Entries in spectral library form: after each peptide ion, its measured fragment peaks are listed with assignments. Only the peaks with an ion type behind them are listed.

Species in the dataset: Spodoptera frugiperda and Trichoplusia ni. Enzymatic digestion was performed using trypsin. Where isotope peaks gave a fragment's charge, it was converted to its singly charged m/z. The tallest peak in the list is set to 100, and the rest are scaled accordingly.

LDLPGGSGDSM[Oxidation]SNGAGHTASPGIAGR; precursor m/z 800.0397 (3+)
110.072 : 41% = imm H
127.087 : 11% = PG-CO internal
155.082 : 28% = PG internal
158.092 : 10% = y1-NH3
167.092 : 5% = GH-CO internal
175.119 : 47% = y1
183.149 : 8% = LP-CO internal
195.088 : 6% = GH internal
201.123 : 27% = a2
211.143 : 5% = LP internal
212.103 : 21% = PGG internal
229.118 : 69% = b2
232.140 : 16% = y2
299.136 : 12% = PGGS internal
303.178 : 28% = y3
326.171 : 9% = DLP internal
342.203 : 9% = b3
471.183 : 34% = PGGSGD internal
473.285 : 7% = y5
474.754 : 8% = y10-H2O²⁺
570.336 : 100% = y6
576.303 : 8% = y13²⁺
657.369 : 60% = y7
728.405 : 73% = y8
829.453 : 86% = y9
966.513 : 14% = y10
971.417 : 14% = y22-H2O²⁺
1005.526 : 8% = y11-H2O
1020.448 : 8% = y23-NH3²⁺
1023.534 : 44% = y11
1094.568 : 10% = y12
1151.599 : 15% = y13
1265.643 : 7% = y14
1334.646 : 11% = y15-H2O
1352.663 : 22% = y15
1499.694 : 6% = y16
1522.740 : 28% = y17-CH4SO
1568.726 : 10% = y17-H2O
1586.738 : 30% = y17
1740.774 : 7% = y19-H2O
1758.778 : 13% = y19
1781.814 : 6% = y20-CH4SO
1838.842 : 22% = y21-CH4SO
1845.808 : 9% = y20
1884.822 : 7% = y21-H2O
1895.856 : 39% = y22-CH4SO
1902.828 : 20% = y21
1959.855 : 54% = y22
1992.909 : 71% = y23-CH4SO
2056.908 : 38% = y23
Assignment confidence: near certain, 99%

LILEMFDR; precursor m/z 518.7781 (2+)
112.087 : 2% = imm R-NH3
120.081 : 11% = imm F
157.108 : 1% = y1-H2O
158.092 : 4% = y1-NH3
175.119 : 44% = y1
199.180 : 100% = a2
215.139 : 11% = LE-CO internal
227.175 : 30% = b2
233.095 : 1% = EM-CO internal
243.133 : 17% = LE internal
251.122 : 3% = MF-CO internal
261.090 : 3% = EM internal
263.102 : 4% = FD internal
273.119 : 7% = y2-NH3
279.117 : 2% = MF internal
290.145 : 3% = y2
340.258 : 2% = b3
356.218 : 1% = ILE internal
374.174 : 5% = LEM internal
394.142 : 2% = MFD internal
420.187 : 8% = y3-NH3
437.214 : 9% = y3
551.226 : 5% = y4-NH3
568.253 : 39% = y4
679.281 : 8% = y5-H2O
697.295 : 32% = y5
792.370 : 1% = y6-H2O
793.353 : 3% = y6-NH3
810.379 : 98% = y6
923.462 : 10% = y7
Assignment confidence: near certain, 99%